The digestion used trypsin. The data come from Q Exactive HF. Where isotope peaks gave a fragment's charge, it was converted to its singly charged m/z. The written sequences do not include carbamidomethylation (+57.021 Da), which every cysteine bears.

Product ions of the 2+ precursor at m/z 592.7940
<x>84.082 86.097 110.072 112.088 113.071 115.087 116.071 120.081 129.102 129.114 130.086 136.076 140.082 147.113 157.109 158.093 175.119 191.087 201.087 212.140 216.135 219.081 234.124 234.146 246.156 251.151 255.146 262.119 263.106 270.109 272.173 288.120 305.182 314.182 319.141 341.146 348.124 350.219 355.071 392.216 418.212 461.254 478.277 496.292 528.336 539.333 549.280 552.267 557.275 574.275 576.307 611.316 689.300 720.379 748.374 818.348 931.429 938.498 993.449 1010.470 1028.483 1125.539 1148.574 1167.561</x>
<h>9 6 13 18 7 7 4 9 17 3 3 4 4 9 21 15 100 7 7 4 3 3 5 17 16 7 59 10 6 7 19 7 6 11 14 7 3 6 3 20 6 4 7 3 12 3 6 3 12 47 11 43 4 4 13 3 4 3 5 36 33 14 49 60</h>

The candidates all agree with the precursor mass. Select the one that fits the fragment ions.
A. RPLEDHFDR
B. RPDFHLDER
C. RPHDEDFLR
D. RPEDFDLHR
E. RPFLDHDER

A, peptide RPLEDHFDR. Match counts for b and y ions: 10 for A, 4 for B, 4 for C, 4 for D and 4 for E.

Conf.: firm, 99%
Annotated peaks: 86.097 -> L/I immonium, 110.072 -> H immonium, 112.088 -> R-NH3 immonium, 120.081 -> F immonium, 129.114 -> a1, 157.109 -> y1-H2O, 158.093 -> y1-NH3, 175.119 -> y1, 350.219 -> b3-NH3, 478.277 -> b4-H2O, 496.292 -> b4, 574.275 -> y4, 611.316 -> b5, 689.300 -> y5, 720.379 -> a6, 748.374 -> b6, 818.348 -> y6, 931.429 -> y7, 993.449 -> b8-NH3, 1010.470 -> b8, 1028.483 -> y8